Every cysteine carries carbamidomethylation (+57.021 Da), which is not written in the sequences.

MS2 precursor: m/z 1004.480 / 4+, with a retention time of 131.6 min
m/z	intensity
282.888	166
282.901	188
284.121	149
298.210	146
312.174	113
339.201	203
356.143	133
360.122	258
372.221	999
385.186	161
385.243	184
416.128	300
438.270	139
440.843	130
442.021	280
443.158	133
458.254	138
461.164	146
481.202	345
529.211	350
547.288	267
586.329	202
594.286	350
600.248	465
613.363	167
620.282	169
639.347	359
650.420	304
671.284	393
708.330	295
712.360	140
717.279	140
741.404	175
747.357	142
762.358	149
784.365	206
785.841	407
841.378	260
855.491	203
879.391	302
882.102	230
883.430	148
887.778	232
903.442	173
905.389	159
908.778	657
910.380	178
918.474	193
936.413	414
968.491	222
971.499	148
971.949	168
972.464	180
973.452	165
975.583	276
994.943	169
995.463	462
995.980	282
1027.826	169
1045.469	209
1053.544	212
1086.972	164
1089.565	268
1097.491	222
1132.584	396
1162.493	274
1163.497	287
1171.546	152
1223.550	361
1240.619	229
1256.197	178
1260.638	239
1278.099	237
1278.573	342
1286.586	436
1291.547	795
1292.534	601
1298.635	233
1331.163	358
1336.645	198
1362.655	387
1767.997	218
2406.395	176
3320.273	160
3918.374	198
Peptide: [Acetyl]-ATEHINGNGPEEPM[Oxidation]DTSAAVTHSEHFQTLLEAGLPQK
Probability correct: 90%
Next best: none
Modifications: acetylation on the N-terminus and oxidation on M14
Molecular formula: C171H264N48O62S
Explained intensity: 35%
Bond coverage: 15 of 36
Source protein: Synaptotagmin binding, cytoplasmic RNA interacting protein, like (SYNCRIP, A0A671YXQ6)
Protein positions: 29-65
Organism: Sparus aurata
Neutral mass: 4013.891 Da
Order not shown by the fragments: A1-H4, G7-N8, P10-E11, P13-M14, D15-T16, S17-A18, A19-V20, T21-E24, H25-L29, L30-E31, A32-L34, P35-K37
Peak identities: 284.121 [int(GPE)] | 339.201 [int(LPQ)] | 356.143 [int(PEE)] | 360.122 [int(PM[Oxidation]D)] | 372.221 [y3] | 461.164 [int(PM[Oxidation]DT)] | 481.202 [b4] | 594.286 [b5] | 613.363 [y6] | 708.330 [b6] | 741.404 [y13^2] | 855.491 [y8] | 879.391 [b8] | 908.778 [y25^3] | 936.413 [b9] | 968.491 [y17^2] | 1053.544 [y19^2] | 1132.584 [y21^2] | 1162.493 [b11] | 1163.497 [b11+i] | 1240.619 [y23^2] | 1291.547 [b12] | 1362.655 [y25^2]

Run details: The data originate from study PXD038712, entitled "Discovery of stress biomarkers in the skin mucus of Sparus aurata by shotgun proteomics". The biological material was derived from Sparus aurata. Experimental condition: material: skin mucus; treatment: hypoxia. Digested with trypsin. The instrument used was Q Exactive.